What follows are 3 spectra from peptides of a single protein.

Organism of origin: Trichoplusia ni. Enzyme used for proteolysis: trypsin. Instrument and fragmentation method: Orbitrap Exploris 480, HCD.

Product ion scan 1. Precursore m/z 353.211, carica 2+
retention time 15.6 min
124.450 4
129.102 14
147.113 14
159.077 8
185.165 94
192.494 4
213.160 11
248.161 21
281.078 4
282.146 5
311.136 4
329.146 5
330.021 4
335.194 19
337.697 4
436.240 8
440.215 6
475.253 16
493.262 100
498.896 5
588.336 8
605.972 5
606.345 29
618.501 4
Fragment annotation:
mz,ion
147.113,y1 +K
248.161,y2 +T
335.194,y3 +S
436.240,y4 +T
493.262,y5 +G
606.345,y6 +I
213.160,b2 +VI
129.102,y1-H2O
475.253,y5-H2O
588.336,y6-H2O
185.165,a2
159.077,internal GT
Peptide matches:
1) VIGTSTK [firm]

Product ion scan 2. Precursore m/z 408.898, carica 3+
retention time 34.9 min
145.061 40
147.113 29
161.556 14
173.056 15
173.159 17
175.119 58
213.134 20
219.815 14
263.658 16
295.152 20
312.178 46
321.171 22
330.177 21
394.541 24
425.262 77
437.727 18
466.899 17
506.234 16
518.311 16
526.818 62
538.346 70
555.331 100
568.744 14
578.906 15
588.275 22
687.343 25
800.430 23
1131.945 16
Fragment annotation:
mz,ion
175.119,y1 +R
312.178,y2 +H
425.262,y3 +L
213.134,y3^2+
538.346,y4 +L
526.818,y9^2+
555.331,y10^2+ +G
173.056,b2 +N[Deamidated]G
588.275,b6
687.343,b7 +V
800.430,b8 +L
295.152,y2-NH3
518.311,y9-NH3^2+
145.061,a2
Peptide matches:
1) N[Deamidated]GGTRTVLLHR [firm]

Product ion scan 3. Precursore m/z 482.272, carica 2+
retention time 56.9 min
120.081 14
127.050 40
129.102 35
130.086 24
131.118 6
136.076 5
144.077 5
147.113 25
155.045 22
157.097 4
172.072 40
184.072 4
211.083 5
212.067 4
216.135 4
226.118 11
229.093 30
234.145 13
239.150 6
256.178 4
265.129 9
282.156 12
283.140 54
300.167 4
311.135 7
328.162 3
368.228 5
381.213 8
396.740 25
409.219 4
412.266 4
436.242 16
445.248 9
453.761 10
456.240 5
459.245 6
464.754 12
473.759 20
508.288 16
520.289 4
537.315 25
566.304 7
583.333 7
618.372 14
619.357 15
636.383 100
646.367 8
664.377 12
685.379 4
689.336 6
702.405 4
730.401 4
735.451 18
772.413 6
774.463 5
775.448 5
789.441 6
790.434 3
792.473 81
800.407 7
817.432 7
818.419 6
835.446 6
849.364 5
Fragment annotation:
mz,ion
147.113,y1 +K
234.145,y2 +S
381.213,y3 +F
537.315,y4 +R
636.383,y5 +V
735.451,y6 +V
368.228,y6^2+
792.473,y7 +G
396.740,y7^2+
453.761,y8^2+ +N
172.072,b2 +GN
229.093,b3 +G
328.162,b4 +V
583.333,b6 +VR
730.401,b7 +F
817.432,b8 +S
409.219,b8^2+
129.102,y1-H2O
130.086,y1-NH3
216.135,y2-H2O
520.289,y4-NH3
618.372,y5-H2O
619.357,y5-NH3
774.463,y7-H2O
775.448,y7-NH3
445.248,y8-NH3^2+
155.045,b2-NH3
211.083,b3-H2O
212.067,b3-NH3
311.135,b4-NH3
566.304,b6-NH3
800.407,b8-NH3
144.077,a2
300.167,a4
702.405,a7
789.441,a8
473.759,parent-NH3^2+
157.097,internal GV
256.178,internal VR
412.266,internal GVVR
120.081,immonium F
Peptide matches:
1) GNGVVRFSK [firm]

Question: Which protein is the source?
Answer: Large ribosomal subunit protein eL6 (LOC113503104, A0A7E5WJ27).

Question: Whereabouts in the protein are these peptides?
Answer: GNGVVRFSK (34-42), NGGTRTVLLHR (80-90), VIGTSTK (171-177).

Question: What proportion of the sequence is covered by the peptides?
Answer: Out of 272 residues, 27; that is 10%.